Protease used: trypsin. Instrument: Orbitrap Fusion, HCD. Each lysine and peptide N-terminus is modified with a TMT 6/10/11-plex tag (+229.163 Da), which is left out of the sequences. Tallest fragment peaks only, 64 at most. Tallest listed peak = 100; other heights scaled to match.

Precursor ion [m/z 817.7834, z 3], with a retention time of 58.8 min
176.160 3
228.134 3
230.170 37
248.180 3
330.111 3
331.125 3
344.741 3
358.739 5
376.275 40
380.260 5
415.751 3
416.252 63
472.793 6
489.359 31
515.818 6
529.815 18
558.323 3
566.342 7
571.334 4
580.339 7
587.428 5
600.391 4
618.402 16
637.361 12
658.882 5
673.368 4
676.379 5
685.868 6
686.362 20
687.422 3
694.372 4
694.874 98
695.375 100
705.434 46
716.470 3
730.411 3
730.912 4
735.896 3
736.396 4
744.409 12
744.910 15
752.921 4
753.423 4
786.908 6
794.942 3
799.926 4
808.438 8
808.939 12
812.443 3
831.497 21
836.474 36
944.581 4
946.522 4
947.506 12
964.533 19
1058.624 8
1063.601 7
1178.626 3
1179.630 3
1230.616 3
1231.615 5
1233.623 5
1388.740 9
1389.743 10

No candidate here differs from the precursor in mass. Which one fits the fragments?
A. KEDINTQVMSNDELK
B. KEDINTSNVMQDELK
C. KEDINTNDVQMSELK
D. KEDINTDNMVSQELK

Answer: C

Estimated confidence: 0.99
Fragment annotation:
mz,ion
228.134,internal-IN
230.170,cleaved tag
331.125,internal-TND
358.739,b2++
376.275,y1+
416.252,b3++
472.793,b4++
489.359,y2+
529.815,b5++
571.334,b6-H2O++
580.339,b6++
587.428,b1+
600.391,y3-H2O+
618.402,y3+
637.361,b7++
685.868,b8-H2O++
686.362,b8-NH3++
687.422,y4-H2O+
694.874,b8++
695.375,b8++ M+1
705.434,y4+
716.470,b2+
735.896,b9-NH3++
736.396,b9-NH3++ M+1
744.409,b9++
744.910,b9++ M+1
799.926,b10-NH3++
808.438,b10++
808.939,b10++ M+1
831.497,b3+
836.474,y5+
944.581,b4+
946.522,y6-H2O+
947.506,y6-NH3+
964.533,y6+
1058.624,b5+
1063.601,y7+
1178.626,y8+
1179.630,y8+ M+1
1388.740,b8+
1389.743,b8+ M+1